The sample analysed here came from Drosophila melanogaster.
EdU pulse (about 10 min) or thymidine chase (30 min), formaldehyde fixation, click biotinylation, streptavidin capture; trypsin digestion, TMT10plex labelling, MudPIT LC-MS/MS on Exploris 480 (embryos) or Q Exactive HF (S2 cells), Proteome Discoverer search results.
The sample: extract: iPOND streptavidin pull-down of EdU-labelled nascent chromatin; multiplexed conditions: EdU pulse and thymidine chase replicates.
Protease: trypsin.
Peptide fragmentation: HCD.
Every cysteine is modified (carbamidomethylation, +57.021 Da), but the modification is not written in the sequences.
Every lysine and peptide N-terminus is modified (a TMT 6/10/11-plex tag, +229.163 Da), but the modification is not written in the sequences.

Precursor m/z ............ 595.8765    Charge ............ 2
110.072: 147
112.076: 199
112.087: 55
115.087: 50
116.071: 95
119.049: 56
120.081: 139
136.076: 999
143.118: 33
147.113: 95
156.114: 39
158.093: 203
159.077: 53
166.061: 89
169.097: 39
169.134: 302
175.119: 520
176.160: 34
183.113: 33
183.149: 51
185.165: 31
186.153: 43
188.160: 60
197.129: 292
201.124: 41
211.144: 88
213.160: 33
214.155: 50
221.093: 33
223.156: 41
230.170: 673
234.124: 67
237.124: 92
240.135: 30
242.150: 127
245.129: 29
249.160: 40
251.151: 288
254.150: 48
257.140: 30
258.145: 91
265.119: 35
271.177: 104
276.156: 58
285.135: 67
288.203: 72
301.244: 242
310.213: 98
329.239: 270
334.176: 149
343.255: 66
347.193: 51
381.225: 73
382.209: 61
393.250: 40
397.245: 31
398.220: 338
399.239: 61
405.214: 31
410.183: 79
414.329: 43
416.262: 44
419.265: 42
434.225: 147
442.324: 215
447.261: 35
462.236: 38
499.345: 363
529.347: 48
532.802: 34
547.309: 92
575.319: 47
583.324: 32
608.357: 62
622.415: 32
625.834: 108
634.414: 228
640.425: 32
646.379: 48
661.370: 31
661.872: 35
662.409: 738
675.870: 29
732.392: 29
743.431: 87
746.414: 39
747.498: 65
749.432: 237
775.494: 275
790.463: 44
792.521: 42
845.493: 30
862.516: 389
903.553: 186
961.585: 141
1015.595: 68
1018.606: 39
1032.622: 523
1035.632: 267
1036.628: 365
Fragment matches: y1 +R (175.119), y2 +I (288.203), y3 +Q (416.262), y4 +I (529.347), y6 +GY (749.432), y7 +L (862.516), b1 +V (329.239), b2 +L (442.324), b3 +G (499.345), b4 +Y (662.409), b5 +I (775.494), b6 +Q (903.553), y1-NH3 (158.093), y2-NH3 (271.177), y3-NH3 (399.239), y7-NH3 (845.493), a1 (301.244), a2 (414.329), a4 (634.414), a5 (747.498), LGY internal (334.176), YIQ internal (405.214), LGYI internal (447.261), GYIQ internal (462.236), R-NH3 immonium (112.087), Y immonium (136.076), intact tag (230.170)
First choice: VLGYIQIR
Reliability: 99%
Alternative assignments: n/a
PTMs: only the fixed ones
Elemental formula: C53[13C]4H96N13[15N]O13
Error: -0.1 ppm
Backbone bonds with an ion: 7 of 7
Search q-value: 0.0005